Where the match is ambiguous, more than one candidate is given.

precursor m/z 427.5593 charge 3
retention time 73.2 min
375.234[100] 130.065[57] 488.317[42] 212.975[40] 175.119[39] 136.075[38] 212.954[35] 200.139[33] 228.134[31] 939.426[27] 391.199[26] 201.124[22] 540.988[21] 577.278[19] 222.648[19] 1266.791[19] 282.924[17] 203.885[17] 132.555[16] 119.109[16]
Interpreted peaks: {"y1 +R": 175.119, "y3 +SL": 375.234, "y4 +I": 488.317, "b2 +NL": 228.134, "b3 +Y": 391.199, "b4 +W": 577.278, "a2": 200.139, "internal-IS": 201.124, "imm Y": 136.075}
Suggested sequence: NLYWTDISLR
How sure: 99%
Alternatives: -
Chemical formula: C59H89N15O17
Theoretical neutral mass: 1279.6561 Da
Precursor error: -0.0 ppm
Matched intensity: 55%
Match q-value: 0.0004
Protein: Low-density lipoprotein receptor-related protein 2 (LRP2, F1N6H1)
Species: Bos taurus
Observed mass: 1279.656 Da
Order not shown by the fragments: N1-L2, T5-D6, S8-L9

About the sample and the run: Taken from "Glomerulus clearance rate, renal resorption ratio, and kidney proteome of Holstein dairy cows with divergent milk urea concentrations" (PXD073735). The sample was obtained from Bos taurus. Recorded for this sample: strain: German Holstein; material: kidney cortex and medulla; medium: total mixed ration, 15% crude protein. The digesting enzyme was trypsin. The peptides were measured on Q Exactive HF.